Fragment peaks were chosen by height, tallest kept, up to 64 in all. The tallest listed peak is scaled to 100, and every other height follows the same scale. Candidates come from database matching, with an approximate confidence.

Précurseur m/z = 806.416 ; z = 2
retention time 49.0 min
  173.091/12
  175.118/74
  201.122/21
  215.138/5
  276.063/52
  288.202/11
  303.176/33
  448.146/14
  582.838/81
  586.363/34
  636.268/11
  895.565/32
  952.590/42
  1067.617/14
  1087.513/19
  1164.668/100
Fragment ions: 175.118 -> y1, 288.202 -> y2, 586.363 -> y5, 895.565 -> y8, 952.590 -> y9, 1067.617 -> y10, 1164.668 -> y11, 582.838 -> y11²⁺, 173.091 -> b2, 448.146 -> b4, 276.063 -> internal C[+57.0215]D
Leading candidate: ATC[+57.0215]DPDGPLVAQVIR
Reliability: 99%
Mods: carbamidomethylation on C3 | Chemical formula: C68H114N20O23S | Share of listed intensity explained: 84% | Backbone bonds with an ion: 8 of 14

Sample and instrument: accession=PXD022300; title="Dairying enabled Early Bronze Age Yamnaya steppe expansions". Ancient dental calculus from individuals of the western Eurasian steppe, from the Eneolithic to the Late Bronze Age, was analysed by shotgun palaeoproteomics. The aim was to detect dietary milk proteins and their animal source, and to test whether dairying began at the start of the Early Bronze Age. Each run is one individual's calculus extract. Experimental condition: organism: Homo sapiens; material: dental calculus (ancient). Digestion protease: trypsin. Which instrument? Q Exactive HF.